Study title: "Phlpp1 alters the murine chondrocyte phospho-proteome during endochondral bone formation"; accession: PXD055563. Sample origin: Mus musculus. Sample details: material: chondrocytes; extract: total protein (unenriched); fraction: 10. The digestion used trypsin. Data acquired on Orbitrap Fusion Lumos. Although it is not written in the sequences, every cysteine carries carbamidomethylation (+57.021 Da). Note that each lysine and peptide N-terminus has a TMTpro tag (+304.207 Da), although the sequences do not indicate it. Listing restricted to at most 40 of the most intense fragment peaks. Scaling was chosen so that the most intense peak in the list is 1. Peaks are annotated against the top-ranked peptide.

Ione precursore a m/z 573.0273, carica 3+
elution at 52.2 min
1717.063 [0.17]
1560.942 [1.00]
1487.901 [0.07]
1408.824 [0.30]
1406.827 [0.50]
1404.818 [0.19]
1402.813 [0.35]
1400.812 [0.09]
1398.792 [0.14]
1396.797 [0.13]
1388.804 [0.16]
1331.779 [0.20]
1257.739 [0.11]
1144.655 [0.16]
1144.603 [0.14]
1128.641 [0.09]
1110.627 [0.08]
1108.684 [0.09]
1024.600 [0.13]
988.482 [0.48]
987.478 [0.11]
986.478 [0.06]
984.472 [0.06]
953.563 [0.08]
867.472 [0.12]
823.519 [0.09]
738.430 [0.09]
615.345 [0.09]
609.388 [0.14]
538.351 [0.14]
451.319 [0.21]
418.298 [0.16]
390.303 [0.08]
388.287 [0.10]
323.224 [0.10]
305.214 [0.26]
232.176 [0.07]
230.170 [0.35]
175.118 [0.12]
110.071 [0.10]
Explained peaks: 451.319 (y1), 538.351 (y2), 609.388 (y3), 738.430 (y4), 867.472 (y5), 418.298 (b1), 1108.684 (b4), 390.303 (a1), 1717.063 (parent), 305.214 (cleaved tag)
Possible peptides:
1. LKEEASK [85%]
Mods: only the fixed ones; Elemental formula: C58[13C]21H136N12[15N]6O22; Calculated monoisotopic mass: 1716.0603 Da; Precursor mass error: -0.1 ppm; Share of listed intensity explained: 20%; Bond coverage: 6 of 6; Neutral mass: 1716.060 Da; Residues whose order the peaks leave open: none